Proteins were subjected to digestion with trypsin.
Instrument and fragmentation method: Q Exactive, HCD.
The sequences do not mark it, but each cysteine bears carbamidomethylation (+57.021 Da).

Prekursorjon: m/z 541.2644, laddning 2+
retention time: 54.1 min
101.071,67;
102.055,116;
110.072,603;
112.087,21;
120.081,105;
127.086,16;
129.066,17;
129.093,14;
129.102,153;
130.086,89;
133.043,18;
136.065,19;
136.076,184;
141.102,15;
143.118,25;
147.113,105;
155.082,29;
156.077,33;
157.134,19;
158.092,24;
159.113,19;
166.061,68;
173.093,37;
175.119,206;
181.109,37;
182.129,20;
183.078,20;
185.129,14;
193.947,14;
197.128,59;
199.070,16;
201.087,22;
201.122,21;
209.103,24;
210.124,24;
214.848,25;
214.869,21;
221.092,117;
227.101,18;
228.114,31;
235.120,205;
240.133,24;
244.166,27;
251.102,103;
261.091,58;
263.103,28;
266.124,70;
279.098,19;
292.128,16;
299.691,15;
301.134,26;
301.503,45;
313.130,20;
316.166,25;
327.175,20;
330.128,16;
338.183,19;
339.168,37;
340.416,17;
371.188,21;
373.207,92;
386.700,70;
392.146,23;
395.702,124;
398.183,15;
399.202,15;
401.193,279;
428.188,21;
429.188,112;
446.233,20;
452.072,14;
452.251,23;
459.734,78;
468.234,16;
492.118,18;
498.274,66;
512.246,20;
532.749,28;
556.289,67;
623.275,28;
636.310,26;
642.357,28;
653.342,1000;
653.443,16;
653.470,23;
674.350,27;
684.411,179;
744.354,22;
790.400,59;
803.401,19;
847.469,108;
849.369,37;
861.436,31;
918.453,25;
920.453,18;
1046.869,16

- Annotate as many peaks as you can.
  175.119 [y1] | 338.183 [y2] | 556.289 [y4] | 653.342 [y5] | 327.175 [y5^2] | 790.400 [y6] | 395.702 [y6^2] | 861.436 [y7] | 918.453 [y8] | 459.734 [y8^2] | 221.092 [b2] | 292.128 [b3] | 429.188 [b4] | 744.354 [b7] | 158.092 [y1-NH3] | 636.310 [y5-NH3] | 401.193 [a4] | 532.749 [precursor-NH3^2] | 101.071 [internal GA-CO] | 129.066 [internal GA] | 181.109 [internal AH-CO] | 209.103 [internal AH] | 235.120 [internal HP] | 266.124 [internal GAH] | 316.166 [internal PAF] | 110.072 [imm H] | 112.087 [imm R-NH3] | 120.081 [imm F] | 136.076 [imm Y]

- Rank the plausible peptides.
  YGAHPAFYR
Chance of being right: 99%

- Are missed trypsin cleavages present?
  None present.

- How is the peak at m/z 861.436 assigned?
  Assignment for m/z 861.436: y7, i.e. the last 7 residues (AHPAFYR), charge 1+.

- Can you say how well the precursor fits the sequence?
  Calculated m/z 541.2643 implies an error of +0.1 ppm.